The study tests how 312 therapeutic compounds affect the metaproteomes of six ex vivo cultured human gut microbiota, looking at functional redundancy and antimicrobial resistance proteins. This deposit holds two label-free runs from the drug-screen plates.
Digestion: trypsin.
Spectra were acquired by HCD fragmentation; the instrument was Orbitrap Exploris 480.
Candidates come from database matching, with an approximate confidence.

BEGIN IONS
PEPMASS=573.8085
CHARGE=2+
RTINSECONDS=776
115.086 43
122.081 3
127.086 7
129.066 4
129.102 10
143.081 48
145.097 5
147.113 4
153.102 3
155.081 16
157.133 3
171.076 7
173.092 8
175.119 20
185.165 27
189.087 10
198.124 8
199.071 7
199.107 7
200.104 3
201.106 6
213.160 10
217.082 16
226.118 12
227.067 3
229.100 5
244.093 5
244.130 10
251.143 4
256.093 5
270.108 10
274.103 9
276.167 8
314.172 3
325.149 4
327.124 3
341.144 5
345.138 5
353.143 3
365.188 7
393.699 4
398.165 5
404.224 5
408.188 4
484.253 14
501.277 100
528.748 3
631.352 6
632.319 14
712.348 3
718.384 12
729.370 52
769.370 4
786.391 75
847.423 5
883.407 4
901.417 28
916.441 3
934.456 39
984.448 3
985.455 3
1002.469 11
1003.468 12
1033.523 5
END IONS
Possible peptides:
* IVSESGTAAGVR (firm)
Mods: none; Chemical formula: C47H83N15O18; Monoisotopic mass: 1145.6041 Da; Error: -1.4 ppm; Explained intensity: 16%; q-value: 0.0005; Order not shown by the fragments: G6-V11
Fragment matches: 175.119 (y1), 631.352 (y7), 718.384 (y8), 847.423 (y9), 934.456 (y10), 1033.523 (y11), 213.160 (b2), 916.441 (y10-H2O), 185.165 (a2)